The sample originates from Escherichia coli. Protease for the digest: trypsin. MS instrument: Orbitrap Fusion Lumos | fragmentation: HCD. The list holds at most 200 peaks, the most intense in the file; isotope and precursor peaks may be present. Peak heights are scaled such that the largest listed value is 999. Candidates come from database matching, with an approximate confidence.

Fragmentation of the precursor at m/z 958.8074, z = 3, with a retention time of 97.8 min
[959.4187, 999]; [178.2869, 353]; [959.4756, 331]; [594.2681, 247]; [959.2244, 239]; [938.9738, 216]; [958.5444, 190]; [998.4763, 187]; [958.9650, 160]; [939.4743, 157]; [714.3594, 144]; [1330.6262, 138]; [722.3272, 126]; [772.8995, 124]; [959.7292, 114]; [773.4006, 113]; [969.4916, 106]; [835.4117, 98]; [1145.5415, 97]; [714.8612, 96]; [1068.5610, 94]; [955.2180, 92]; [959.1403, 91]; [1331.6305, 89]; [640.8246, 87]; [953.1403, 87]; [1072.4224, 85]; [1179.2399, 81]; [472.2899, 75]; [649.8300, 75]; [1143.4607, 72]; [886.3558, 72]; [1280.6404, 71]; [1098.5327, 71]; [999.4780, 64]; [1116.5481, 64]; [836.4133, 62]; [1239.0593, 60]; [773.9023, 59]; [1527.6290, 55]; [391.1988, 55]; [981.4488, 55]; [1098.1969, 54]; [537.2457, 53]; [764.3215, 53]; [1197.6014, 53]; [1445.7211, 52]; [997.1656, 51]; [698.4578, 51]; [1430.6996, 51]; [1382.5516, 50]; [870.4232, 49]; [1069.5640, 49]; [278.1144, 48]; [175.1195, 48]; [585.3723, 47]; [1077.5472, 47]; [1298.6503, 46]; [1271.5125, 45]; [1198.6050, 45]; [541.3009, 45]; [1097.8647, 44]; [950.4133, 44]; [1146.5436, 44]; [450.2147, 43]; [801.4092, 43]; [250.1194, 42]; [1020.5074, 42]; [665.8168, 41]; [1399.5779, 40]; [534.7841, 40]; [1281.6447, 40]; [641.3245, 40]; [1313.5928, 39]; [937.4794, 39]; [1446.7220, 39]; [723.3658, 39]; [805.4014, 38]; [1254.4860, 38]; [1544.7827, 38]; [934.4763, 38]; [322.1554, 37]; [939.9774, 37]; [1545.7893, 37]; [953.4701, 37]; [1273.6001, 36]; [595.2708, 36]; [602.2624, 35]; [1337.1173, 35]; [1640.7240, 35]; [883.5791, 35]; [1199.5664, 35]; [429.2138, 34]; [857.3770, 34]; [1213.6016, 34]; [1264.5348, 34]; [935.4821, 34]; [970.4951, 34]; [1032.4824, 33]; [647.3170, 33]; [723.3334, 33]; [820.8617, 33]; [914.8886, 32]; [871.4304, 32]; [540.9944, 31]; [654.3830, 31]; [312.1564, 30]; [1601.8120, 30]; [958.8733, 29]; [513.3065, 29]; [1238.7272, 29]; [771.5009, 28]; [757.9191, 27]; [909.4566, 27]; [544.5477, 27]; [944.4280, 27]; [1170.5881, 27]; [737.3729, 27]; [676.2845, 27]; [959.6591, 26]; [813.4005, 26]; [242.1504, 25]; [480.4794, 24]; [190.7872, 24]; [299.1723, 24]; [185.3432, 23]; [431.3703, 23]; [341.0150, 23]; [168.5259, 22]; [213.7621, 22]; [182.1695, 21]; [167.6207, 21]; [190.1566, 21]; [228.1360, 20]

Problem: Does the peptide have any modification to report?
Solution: Yes, it has oxidation on M25.

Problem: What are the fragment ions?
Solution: 175.1195 = y1 +R, 322.1554 = y2 +M(+15.99), 450.2147 = y3 +Q, 537.2457 = y4 +S, 594.2681 = y5 +G, 722.3272 = y6 +Q, 835.4117 = y7 +L, 998.4763 = y8 +Y, 1145.5415 = y9 +F, 1273.6001 = y10 +Q, 1330.6262 = y11 +G, 665.8168 = y11^2, 870.4232 = b9, 969.4916 = b10 +V, 1068.5610 = b11 +V, 1197.6014 = b12 +E, 1298.6503 = b13 +T, 1445.7211 = b14 +F, 1544.7827 = b15 +V, 1601.8120 = b16 +G, 934.4763 = y8-CH4SO, 981.4488 = y8-NH3, 1313.5928 = y11-NH3, 723.3658 = b8-H2O, 1280.6404 = b13-H2O, 937.4794 = precursor-CH4SO^3, 953.1403 = precursor-NH3^3, 299.1723 = LQG internal, 595.2708 = y5 M+1, 723.3334 = y6 M+1, 836.4133 = y7 M+1, 871.4304 = b9 M+1, 935.4821 = y8-CH4SO M+1, 953.4701 = precursor-NH3^3 M+1, 970.4951 = b10 M+1, 999.4780 = y8 M+1, 1069.5640 = b11 M+1, 1146.5436 = y9 M+1, 1198.6050 = b12 M+1, 1281.6447 = b13-H2O M+1, 1331.6305 = y11 M+1, 1446.7220 = b14 M+1, 1545.7893 = b15 M+1

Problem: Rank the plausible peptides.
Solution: VPGGTELSEVVETFVGQFYLQGSQM(+15.99)R
Conf.: 0.98